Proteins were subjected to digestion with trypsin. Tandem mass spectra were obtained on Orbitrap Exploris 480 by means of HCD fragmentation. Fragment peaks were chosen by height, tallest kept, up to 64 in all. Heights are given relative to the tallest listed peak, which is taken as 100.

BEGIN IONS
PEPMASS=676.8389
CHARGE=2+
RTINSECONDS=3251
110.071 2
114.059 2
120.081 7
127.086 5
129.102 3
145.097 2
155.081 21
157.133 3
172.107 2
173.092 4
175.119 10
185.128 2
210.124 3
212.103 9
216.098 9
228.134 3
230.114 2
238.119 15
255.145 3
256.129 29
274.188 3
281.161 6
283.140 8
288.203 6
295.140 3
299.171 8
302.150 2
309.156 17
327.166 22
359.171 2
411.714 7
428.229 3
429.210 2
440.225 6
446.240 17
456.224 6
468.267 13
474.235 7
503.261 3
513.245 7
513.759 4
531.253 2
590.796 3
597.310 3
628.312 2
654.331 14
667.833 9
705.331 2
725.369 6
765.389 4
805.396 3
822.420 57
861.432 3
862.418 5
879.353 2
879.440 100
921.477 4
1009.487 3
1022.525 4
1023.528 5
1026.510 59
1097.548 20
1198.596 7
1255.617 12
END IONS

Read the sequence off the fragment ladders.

Taking the precursor at m/z 676.8389 with its charge of 2+, we get a neutral mass of 1351.663 Da.

y series, C-terminal residue first, counted from water plus a proton (19.018):
y1 175.119: +156.101 = R
y2 274.188: +99.069 = V
y4 468.267: +194.079 = a gap that fits G + H (order open)
y5 597.310: +129.043 = E
y6 654.331: +57.021 = G
y7 725.369: +71.038 = A
y8 822.420: +97.051 = P
y9 879.440: +57.020 = G
y10 1026.510: +147.070 = F
y11 1097.548: +71.038 = A
y12 1198.596: +101.048 = T
y13 1255.617: +57.021 = G
From the last y ion up to MH+: 97.05 = P

b-ion series, N-terminus onward, starting at 1.007 (a proton):
b2 155.081: +154.074 = a gap that fits G + P (order open)
b3 256.129: +101.048 = T
b4 327.166: +71.037 = A
b5 474.235: +147.069 = F
b6 531.253: +57.018 = G
b7 628.312: +97.059 = P

Reading, N- to C-terminus: PGTAFGPAGE[194.079]VR (unresolved stretches are given as masses).

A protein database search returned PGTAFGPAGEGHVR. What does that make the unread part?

194.079 = GH (calculated 194.080)
The whole peptide comes to 1351.663 Da, against 1351.663 measured.

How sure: almost certain
What each peak is: 110.071 [imm. H]; 120.081 [imm. F]; 127.086 [a2]; 145.097 [int(TA-CO)]; 155.081 [b2]; 173.092 [int(TA)]; 175.119 [y1]; 212.103 [int(GTA-H2O)]; 228.134 [a3]; 230.114 [int(GTA)]; 238.119 [b3-H2O]; 256.129 [b3]; 274.188 [y2]; 283.140 [int(GPAG)]; 299.171 [a4]; 302.150 [int(FGP)]; 309.156 [b4-H2O]; 327.166 [b4]; 411.714 [y8(2+)]; 440.225 [y9(2+)]; 446.240 [a5]; 456.224 [b5-H2O]; 468.267 [y4]; 474.235 [b5]; 503.261 [a6]; 513.245 [b6-H2O]; 513.759 [y10(2+)]; 531.253 [b6]; 590.796 [y12-H2O(2+)]; 597.310 [y5]; 628.312 [b7]; 654.331 [y6]; 667.833 [p-H2O(2+)]; 725.369 [y7]; 805.396 [y8-NH3]; 822.420 [y8]; 861.432 [y9-H2O]; 862.418 [y9-NH3]; 879.440 [y9]; 1009.487 [y10-NH3]; 1026.510 [y10]; 1097.548 [y11]; 1198.596 [y12]; 1255.617 [y13]